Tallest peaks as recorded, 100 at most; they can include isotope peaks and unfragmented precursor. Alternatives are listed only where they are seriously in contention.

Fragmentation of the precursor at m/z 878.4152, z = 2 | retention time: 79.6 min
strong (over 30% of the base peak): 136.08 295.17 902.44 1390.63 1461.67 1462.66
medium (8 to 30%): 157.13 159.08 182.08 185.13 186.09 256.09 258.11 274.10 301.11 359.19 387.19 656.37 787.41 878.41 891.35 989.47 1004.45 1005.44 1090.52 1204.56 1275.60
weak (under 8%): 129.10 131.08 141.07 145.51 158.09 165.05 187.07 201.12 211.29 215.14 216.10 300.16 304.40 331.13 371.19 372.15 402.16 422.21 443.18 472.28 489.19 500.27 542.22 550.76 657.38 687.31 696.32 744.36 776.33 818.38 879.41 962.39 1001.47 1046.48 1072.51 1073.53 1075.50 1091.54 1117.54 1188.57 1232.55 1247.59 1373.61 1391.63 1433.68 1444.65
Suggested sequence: ASDILRMDSTNADALY (99%)
PTMs: none
Calculated monoisotopic mass: 1754.8145 Da
Mass error: +0.8 ppm
Share of listed intensity explained: 81%
Cleavages seen: 14 of 15
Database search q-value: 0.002
From protein: DnaJ homolog subfamily C member 7 (DNAJC7, Q99615)
Location: 199-214
Organism: Homo sapiens
Precursor neutral mass: 1754.816 Da
Identified fragments: 131.08 a2, 136.08 imm(Y), 141.07 b2-H2O, 157.13 internal AL-CO, 158.09 internal NA-CO, 159.08 b2, 182.08 y1, 185.13 internal AL, 186.09 internal NA, 187.07 internal AD, 216.10 internal TN, 256.09 b3-H2O, 258.11 internal ADA, 274.10 b3, 295.17 y2, 300.16 internal DAL, 301.11 internal NAD, 359.19 a4, 371.19 internal ADAL, 372.15 internal NADA, 387.19 b4, 402.16 internal TNAD, 472.28 a5, 500.27 b5, 656.37 b6, 657.38 b6 isotope, 687.31 b13-NH3++, 787.41 b7, 902.44 b8, 989.47 b9, 1072.51 b10-H2O, 1090.52 b10, 1091.54 b10 isotope, 1204.56 b11, 1275.60 b12, 1373.61 b13-NH3, 1390.63 b13, 1391.63 b13 isotope, 1444.65 b14-NH3, 1461.67 b14, 1462.66 b14 isotope

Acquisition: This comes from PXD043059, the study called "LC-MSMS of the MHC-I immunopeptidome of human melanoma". Derived from Homo sapiens. Sample details: extract: MHC class I immunoprecipitated peptides. The workflow contained no protease digestion step. Which instrument? orbitrap.